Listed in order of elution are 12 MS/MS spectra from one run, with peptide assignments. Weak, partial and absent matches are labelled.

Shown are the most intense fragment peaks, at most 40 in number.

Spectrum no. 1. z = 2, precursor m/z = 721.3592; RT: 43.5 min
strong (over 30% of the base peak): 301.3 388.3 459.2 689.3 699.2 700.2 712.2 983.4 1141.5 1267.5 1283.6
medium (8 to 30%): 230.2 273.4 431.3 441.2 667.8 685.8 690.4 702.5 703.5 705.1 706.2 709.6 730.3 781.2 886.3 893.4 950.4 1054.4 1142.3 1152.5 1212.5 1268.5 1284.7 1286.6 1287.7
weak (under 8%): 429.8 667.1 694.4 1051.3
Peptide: (tmt)-ASAPSSYGTTDR
Confidence in the match: firm, 99%
Mass error: -0.6 ppm
Ions assigned:
- b1, 301.3
- b2, 388.3
- a3, 431.3
- b3-H2O, 441.2
- b3, 459.2
- y6-H2O, 694.4
- y6, 712.2
- b6, 730.3
- y7-H2O, 781.2
- y8, 886.3
- b7, 893.4
- b8, 950.4
- y9, 983.4
- b9, 1051.3
- y10, 1054.4
- y11, 1141.5
- b10, 1152.5
- b11, 1267.5
- b11+i, 1268.5

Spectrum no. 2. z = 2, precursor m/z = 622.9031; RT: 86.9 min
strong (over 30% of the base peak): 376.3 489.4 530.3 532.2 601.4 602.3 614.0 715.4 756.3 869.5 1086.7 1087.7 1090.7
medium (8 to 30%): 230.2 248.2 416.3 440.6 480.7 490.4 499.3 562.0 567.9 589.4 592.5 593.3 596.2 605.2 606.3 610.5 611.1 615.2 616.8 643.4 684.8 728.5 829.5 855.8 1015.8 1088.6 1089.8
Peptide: (tmt)-GQ(deam)NLLIK(tmt)
Confidence in the match: good, 95%
Mass error: +0.9 ppm
Ions assigned:
- y1, 376.3
- b2, 416.3
- y2, 489.4
- b3, 530.3
- parent-H2O^2, 614.0
- b4, 643.4
- y4, 715.4
- a5, 728.5
- b5, 756.3
- y5, 829.5
- b6, 869.5

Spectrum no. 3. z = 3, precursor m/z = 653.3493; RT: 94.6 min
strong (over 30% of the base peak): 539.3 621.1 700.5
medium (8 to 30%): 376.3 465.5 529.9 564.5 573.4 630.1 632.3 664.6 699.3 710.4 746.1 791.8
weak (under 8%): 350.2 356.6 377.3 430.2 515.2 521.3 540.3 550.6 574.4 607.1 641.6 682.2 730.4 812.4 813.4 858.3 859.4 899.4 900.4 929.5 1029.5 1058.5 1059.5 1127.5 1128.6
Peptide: no peptide assigned

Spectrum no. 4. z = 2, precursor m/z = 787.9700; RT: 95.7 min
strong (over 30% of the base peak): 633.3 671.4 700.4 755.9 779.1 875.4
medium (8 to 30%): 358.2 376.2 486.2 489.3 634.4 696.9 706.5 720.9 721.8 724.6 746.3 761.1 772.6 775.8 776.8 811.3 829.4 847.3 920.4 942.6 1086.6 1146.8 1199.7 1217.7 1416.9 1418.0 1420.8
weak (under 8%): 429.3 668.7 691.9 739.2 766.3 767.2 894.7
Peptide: (tmt)-QAGFLQ(deam)PNIK(tmt)
Confidence in the match: firm, 99%
Mass error: +1.3 ppm
Ions assigned:
- b1, 358.2
- y1, 376.2
- b2, 429.3
- b3, 486.2
- y2, 489.3
- b4, 633.3
- b4+i, 634.4
- y4, 700.4
- b5, 746.3
- parent-H2O^2, 779.1
- y5, 829.4
- b6, 875.4
- y6, 942.6
- b8, 1086.6
- y8, 1146.8
- b9, 1199.7
- y9, 1217.7

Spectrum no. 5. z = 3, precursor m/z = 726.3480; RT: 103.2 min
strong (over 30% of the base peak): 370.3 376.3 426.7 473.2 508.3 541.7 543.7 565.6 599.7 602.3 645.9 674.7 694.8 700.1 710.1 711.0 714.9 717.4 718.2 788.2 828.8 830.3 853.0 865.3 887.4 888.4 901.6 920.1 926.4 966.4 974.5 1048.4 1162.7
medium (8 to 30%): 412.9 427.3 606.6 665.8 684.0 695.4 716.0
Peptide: (tmt)-WAHDLYN(deam)C(cam)GVEEAINR
Confidence in the match: good, 95%
Mass error: +0.5 ppm
Ions assigned:
- b4^2, 370.3
- b5^2, 426.7
- y4, 473.2
- b6^2, 508.3
- y5, 602.3
- b8^2, 645.9
- b9^2, 674.7
- y7, 830.3
- b12^2, 853.0
- y8, 887.4
- b13^2, 888.4
- y10, 1162.7

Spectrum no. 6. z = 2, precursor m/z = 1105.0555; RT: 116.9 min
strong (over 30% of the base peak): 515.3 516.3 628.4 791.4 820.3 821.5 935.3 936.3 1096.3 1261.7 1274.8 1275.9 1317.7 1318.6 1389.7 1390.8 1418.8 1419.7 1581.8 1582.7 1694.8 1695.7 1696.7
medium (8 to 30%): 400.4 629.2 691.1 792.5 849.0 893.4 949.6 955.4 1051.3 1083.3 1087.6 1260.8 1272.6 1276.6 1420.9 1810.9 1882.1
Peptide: (tmt)-VAN(deam)LYTGPLDDEC(cam)ATAIR
Confidence in the match: firm, 98%
Mass error: +1.3 ppm
Ions assigned:
- b2, 400.4
- b3, 515.3
- b3+i, 516.3
- b4, 628.4
- y6, 691.1
- b5, 791.4
- b5+i, 792.5
- y7, 820.3
- y7+i, 821.5
- y8, 935.3
- b7, 949.6
- parent-H2O^2, 1096.3
- y11, 1260.8
- b10, 1274.8
- b10+i, 1275.9
- y12, 1317.7
- b11, 1389.7
- y13, 1418.8
- y14, 1581.8
- y15, 1694.8
- y15+i, 1695.7

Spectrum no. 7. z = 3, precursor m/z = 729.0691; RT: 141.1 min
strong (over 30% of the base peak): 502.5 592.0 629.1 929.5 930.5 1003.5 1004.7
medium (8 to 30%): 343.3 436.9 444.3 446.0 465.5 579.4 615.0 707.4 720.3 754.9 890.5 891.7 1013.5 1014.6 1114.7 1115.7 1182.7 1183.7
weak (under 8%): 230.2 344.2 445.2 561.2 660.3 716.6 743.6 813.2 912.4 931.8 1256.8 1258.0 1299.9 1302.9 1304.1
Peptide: (tmt)-EMAVTELPGVPTAVWTVR
Confidence in the match: good, 90%
Mass error: +1.8 ppm
Ions assigned:
- b6^2, 446.0
- y8^2, 465.5
- b7^2, 502.5
- b9^2, 579.4
- y11^2, 592.0
- b10^2, 629.1
- b6, 890.5
- b6+i, 891.7
- y8-NH3, 912.4
- y8, 929.5
- y8+i, 930.5
- b7, 1003.5
- y11, 1182.7
- y11+i, 1183.7
- b10, 1256.8

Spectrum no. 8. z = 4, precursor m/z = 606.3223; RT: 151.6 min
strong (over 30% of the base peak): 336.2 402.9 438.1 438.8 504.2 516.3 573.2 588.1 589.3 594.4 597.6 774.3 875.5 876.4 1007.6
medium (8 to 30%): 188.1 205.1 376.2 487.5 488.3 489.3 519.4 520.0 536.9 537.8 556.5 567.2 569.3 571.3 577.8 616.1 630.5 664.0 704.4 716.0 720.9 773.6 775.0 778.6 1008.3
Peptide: (tmt)-EIFNAAPSAVAFPFIEESPR picked at isotope +1
Confidence in the match: speculative, 35%
Competing matches: anything else - fair, 65%
Ions assigned:
- y4, 488.3
- y14^2, 774.3
- b6, 875.5

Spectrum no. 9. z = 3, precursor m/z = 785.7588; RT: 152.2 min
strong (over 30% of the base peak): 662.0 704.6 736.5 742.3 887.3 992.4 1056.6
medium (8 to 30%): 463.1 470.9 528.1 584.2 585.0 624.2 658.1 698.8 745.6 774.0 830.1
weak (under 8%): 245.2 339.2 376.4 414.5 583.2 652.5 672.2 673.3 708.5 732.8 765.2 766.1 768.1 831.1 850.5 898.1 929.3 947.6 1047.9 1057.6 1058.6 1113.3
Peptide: (tmt)-HAFEIINLM(ox)TDQNPIQIL
Confidence in the match: firm, 99%
Mass error: +1.6 ppm
Ions assigned:
- y2, 245.2
- a1, 339.2
- b5^2, 414.5
- b6^2, 470.9
- b7^2, 528.1
- y5, 583.2
- b8^2, 584.2
- b9^2, 658.1
- b10^2, 708.5
- b12^2, 830.1
- b13^2, 887.3
- b15^2, 992.4

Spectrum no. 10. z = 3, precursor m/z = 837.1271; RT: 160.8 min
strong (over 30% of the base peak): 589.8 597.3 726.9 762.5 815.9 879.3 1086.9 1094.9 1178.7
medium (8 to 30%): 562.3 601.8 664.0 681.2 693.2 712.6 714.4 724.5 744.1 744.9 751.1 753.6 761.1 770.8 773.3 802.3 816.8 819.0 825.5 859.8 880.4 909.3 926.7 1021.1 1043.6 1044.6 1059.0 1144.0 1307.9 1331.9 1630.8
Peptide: (tmt)-AAPQPGQPILQ(deam)PFELEQLFR
Confidence in the match: good, 90%
Mass error: +0.6 ppm
Ions assigned:
- y9^2, 589.8
- b4, 597.3
- b10^2, 601.8
- b6, 751.1
- y13^2, 815.9
- b7, 879.3
- b7+i, 880.4
- b15^2, 909.3
- y17^2, 1021.1
- b18^2, 1094.9
- y9, 1178.7
- b11, 1331.9
- y13, 1630.8

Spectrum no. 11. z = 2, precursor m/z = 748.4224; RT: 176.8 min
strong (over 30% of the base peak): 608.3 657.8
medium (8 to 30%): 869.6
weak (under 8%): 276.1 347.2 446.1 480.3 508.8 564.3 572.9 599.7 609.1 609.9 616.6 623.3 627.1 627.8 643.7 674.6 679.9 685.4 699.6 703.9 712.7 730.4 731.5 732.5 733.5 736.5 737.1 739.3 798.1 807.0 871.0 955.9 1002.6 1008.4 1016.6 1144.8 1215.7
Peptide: (tmt)-INLEGIFQAVY
Confidence in the match: good, 90%
Mass error: +1.2 ppm
Ions assigned:
- y4, 480.3
- b6, 869.6
- b7, 1016.6
- b8, 1144.8
- b9, 1215.7

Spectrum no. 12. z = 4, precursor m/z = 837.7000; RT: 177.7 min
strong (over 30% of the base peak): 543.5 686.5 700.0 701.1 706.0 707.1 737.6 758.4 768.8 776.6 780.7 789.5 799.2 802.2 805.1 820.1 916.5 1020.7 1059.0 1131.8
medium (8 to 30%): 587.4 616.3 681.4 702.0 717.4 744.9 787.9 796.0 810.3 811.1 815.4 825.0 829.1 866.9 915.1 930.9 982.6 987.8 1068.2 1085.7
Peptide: (tmt)-LFSAQPVISQTQQMQGAALMATEVDALLR picked at isotope +1
Confidence in the match: good, 90%
Ions assigned:
- y5, 587.4
- y11^2, 616.3
- y6, 686.5
- b5, 776.6
- y7, 815.4
- y8, 916.5
- b16^2 or y9, 987.8
- b18^2, 1059.0
- b8, 1085.7
- y21^2, 1131.8

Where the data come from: Species sampled: Paratrimastix pyriformis. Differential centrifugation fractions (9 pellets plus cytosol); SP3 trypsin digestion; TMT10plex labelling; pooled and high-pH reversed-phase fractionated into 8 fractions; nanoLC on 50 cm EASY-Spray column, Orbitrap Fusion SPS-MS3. Sample conditions: material: cells; tmt channels: differential centrifugation subcellular fractions (LOPIT). Protease for the digest: trypsin. The instrument in this experiment was Orbitrap Fusion; ions were fragmented by CID. Fragments were measured at unit resolution, so match them within 0.5 m/z.